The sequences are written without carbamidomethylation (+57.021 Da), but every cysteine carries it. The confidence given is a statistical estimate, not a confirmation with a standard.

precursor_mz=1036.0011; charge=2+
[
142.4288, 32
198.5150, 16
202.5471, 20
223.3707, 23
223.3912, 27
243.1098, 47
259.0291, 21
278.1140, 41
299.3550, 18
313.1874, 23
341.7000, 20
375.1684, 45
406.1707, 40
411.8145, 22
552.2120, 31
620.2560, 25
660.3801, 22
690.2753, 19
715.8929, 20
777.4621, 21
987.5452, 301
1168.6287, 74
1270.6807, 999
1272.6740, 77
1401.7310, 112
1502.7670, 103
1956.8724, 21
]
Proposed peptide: YNQYTMPWPVMGPIFAR
ID confidence: 90%
Close rivals: none
Modifications: none
Molecular formula: C98H139N23O23S2
Calculated mass: 2069.9856 Da
Precursor mass error: +1.0 ppm
Intensity explained: 76%
Bonds covered: 7 of 16
Organism: Nitrososphaera viennensis
Measured neutral mass: 2069.988 Da
Order not shown by the fragments: Y1-N2, P7-W8, P9-M11, G12-R17
Peaks accounted for:
y(11)	1270.6807
y(9)	987.5452
y(12)	1401.7310
y(13)	1502.7670
internal NQ	243.1098
b(2)	278.1140
b(3)	406.1707
b(4)-NH3	552.2120
y(6)	660.3801

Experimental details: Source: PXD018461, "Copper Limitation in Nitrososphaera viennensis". The sample material stems from Nitrososphaera viennensis EN76. Recorded for this sample: strain: EN76; material: cells; treatment: copper limitation (TETA chelator); time: 13 days; extract: TRIzol protein extract. The proteins had been digested by trypsin. The peptides were measured on Q Exactive Plus. Multiply charged fragments may be listed at their singly charged m/z, since the data were charge-deconvoluted.